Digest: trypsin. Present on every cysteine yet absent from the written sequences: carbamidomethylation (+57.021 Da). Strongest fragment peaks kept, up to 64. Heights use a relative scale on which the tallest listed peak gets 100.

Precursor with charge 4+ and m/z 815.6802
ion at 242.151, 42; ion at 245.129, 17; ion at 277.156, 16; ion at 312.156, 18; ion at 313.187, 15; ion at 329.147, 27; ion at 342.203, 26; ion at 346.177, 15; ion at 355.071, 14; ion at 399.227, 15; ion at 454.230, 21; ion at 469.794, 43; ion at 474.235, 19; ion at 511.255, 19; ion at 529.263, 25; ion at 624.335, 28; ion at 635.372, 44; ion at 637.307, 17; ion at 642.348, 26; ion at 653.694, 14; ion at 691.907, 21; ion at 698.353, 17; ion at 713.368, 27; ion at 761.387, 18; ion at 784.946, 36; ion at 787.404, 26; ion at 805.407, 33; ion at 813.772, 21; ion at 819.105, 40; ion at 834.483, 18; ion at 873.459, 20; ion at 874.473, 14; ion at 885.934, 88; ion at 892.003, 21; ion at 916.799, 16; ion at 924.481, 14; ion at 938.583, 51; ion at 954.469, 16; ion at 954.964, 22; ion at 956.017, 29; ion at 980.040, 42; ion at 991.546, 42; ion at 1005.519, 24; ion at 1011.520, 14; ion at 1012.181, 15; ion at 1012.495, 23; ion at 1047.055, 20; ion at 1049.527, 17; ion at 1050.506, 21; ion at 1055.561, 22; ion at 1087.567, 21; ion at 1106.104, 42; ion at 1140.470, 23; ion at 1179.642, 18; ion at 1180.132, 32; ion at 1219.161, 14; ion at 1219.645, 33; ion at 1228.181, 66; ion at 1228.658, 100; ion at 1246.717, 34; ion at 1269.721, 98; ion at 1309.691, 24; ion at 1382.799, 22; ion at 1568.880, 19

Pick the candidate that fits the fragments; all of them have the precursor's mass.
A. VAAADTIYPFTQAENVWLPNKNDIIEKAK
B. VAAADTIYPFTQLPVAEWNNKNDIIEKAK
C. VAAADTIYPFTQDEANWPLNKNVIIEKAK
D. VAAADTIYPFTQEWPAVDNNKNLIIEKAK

Answer: A (VAAADTIYPFTQAENVWLPNKNDIIEKAK). Matched b and y ion counts: 21 for A, 13 for B, 13 for C and 13 for D.

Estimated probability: 0.99
Peak annotations: [(1269.721, "y11+"), (635.372, "y11++"), (1382.799, "y12+"), (691.907, "y12++"), (1568.880, "y13+"), (784.946, "y13++"), (834.483, "y14++"), (956.017, "y16++"), (991.546, "y17++"), (1055.561, "y18++"), (1106.104, "y19++"), (1179.642, "y20++"), (819.105, "y21+++"), (1309.691, "y22++"), (873.459, "y22+++"), (242.151, "b3+"), (313.187, "b4+"), (529.263, "b6+"), (642.348, "b7+"), (805.407, "b8+"), (1049.527, "b10+"), (1047.055, "y18-NH3++"), (1219.161, "y21-H2O++"), (1219.645, "y21-NH3++"), (511.255, "b6-H2O+"), (624.335, "b7-H2O+"), (787.404, "b8-H2O+"), (245.129, "int(PF)"), (277.156, "int(IY)"), (329.147, "int(QAE)"), (342.203, "int(DII)"), (346.177, "int(PFT)"), (474.235, "int(PFTQ)")]